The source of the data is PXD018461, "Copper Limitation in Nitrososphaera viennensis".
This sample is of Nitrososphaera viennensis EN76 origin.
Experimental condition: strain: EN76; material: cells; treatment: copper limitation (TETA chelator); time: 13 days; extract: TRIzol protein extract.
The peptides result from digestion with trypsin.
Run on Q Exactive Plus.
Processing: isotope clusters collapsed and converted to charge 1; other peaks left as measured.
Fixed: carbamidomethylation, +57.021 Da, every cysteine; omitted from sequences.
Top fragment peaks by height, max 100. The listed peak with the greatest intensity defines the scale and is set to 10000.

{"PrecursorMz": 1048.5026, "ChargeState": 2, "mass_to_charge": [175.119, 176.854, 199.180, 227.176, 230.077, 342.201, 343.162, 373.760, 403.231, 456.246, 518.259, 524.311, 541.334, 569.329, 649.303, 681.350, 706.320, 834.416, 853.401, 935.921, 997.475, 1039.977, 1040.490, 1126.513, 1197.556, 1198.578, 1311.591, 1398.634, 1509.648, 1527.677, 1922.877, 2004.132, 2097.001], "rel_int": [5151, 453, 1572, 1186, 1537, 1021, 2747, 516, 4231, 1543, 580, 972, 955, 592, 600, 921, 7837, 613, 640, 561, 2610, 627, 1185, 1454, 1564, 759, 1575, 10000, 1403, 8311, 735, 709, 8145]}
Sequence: LLDNLESNAEYKGMDLDR (prob. 99%)
Error: +0.7 ppm
Backbone bonds with an ion: 15 of 17
Organism: Nitrososphaera viennensis
Peaks accounted for: 175.119 y1, 199.180 a2, 227.176 b2, 230.077 internal DN, 342.201 b3, 343.162 internal LDN, 403.231 y3, 456.246 b4, 518.259 y4, 541.334 a5, 569.329 b5, 649.303 y5, 681.350 b6-NH3, 706.320 y6, 834.416 y7, 997.475 y8, 1126.513 y9, 1197.556 y10, 1311.591 y11, 1398.634 y12, 1527.677 y13